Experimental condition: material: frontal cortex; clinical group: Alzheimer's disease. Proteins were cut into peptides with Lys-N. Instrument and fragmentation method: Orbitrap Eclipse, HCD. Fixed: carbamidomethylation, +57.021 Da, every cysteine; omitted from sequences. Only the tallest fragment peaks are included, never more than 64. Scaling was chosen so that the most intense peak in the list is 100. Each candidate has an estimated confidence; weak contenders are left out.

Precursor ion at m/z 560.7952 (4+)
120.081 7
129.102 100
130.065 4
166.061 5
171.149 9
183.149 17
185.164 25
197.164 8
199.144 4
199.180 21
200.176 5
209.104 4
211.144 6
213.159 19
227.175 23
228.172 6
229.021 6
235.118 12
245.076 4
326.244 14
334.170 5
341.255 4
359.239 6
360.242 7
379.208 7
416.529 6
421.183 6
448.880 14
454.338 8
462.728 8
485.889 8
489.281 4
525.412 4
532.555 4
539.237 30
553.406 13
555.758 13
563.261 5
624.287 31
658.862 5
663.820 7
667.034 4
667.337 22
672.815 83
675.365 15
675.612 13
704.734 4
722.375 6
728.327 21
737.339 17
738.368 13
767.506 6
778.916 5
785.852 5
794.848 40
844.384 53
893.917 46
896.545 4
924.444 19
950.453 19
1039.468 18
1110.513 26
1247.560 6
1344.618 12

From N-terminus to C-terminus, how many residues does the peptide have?
It has 19 residues.

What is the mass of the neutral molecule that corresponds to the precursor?
2239.152 Da, i.e. (m/z − 1.00728) × 4.

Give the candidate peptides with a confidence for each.
KVLLVVDEPHADWAKCFRG
Estimated confidence: high, 99%

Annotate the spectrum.
F immonium = 120.081 | internal VV-CO = 171.149 | internal VL-CO = 185.164 | internal VV = 199.144 | internal LL-CO = 199.180 | a_2 = 200.176 | internal HA = 209.104 | b_2-NH3 = 211.144 | internal VL = 213.159 | internal LL = 227.175 | b_2 = 228.172 | internal PH = 235.118 | internal DE = 245.076 | internal VLL = 326.244 | y_5(2+) = 334.170 | b_3 = 341.255 | y_3 = 379.208 | y_10(3+) = 416.529 | internal PHAD = 421.183 | y_11(3+) = 448.880 | b_4 = 454.338 | y_7(2+) = 462.728 | a_5 = 525.412 | y_4 = 539.237 | b_5 = 553.406 | y_9(2+) = 555.758 | y_14(3+) = 563.261 | y_10(2+) = 624.287 | b_12(2+) = 658.862 | y_11-H2O(2+) = 663.820 | y_5 = 667.337 | y_11(2+) = 672.815 | b_18(3+) = 722.375 | y_12-H2O(2+) = 728.327 | y_12(2+) = 737.339 | y_6 = 738.368 | b_7 = 767.506 | b_14-NH3(2+) = 778.916 | y_13-H2O(2+) = 785.852 | y_13(2+) = 794.848 | y_14(2+) = 844.384 | y_15(2+) = 893.917 | b_8 = 896.545 | y_7 = 924.444 | y_16(2+) = 950.453 | y_8 = 1039.468 | y_9 = 1110.513 | y_10 = 1247.560 | y_11 = 1344.618

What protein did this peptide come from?
Synapsin-2 (SYN2, Q92777), residues 114 to 132.

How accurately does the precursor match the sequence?
Against the calculated m/z of 560.7966, the error is -2.5 ppm.

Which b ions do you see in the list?
b2, b3, b4, b5, b7, b8, b12 and b18.

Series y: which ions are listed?
y3, y4, y5, y6, y7, y8, y9, y10, y11, y12, y13, y14, y15 and y16.